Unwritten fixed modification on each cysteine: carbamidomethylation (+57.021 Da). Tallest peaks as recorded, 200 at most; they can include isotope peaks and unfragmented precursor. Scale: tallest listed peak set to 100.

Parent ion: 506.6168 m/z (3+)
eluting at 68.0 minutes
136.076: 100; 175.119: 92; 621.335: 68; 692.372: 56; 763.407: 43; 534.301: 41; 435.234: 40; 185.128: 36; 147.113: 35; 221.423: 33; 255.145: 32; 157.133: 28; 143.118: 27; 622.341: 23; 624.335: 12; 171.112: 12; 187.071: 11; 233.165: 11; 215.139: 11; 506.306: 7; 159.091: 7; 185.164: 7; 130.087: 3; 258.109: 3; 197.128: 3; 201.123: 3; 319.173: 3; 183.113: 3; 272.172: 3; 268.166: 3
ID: IAEGVATLAASVYPR (very strong, 99%)
Mods: none | Mass error: +2.4 ppm | Cleavages seen: 8 of 14 | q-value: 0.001 | Order not fixed by the main ion series: I1-A2, E3-L8
Annotation: 136.08 imm(Y); 143.12 VA-CO internal; 157.13 a2; 171.11 VA internal; 175.12 y1; 185.13 b2; 187.07 EG internal; 197.13 TL-H2O internal; 215.14 TL internal; 255.15 y2-NH3; 258.11 AEG internal; 272.17 y2; 435.23 y3; 534.30 y4; 621.34 y5; 622.34 y5+i; 624.34 b7-H2O; 692.37 y6; 763.41 y7

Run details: Enzyme used for proteolysis: trypsin. These spectra were measured on Q Exactive.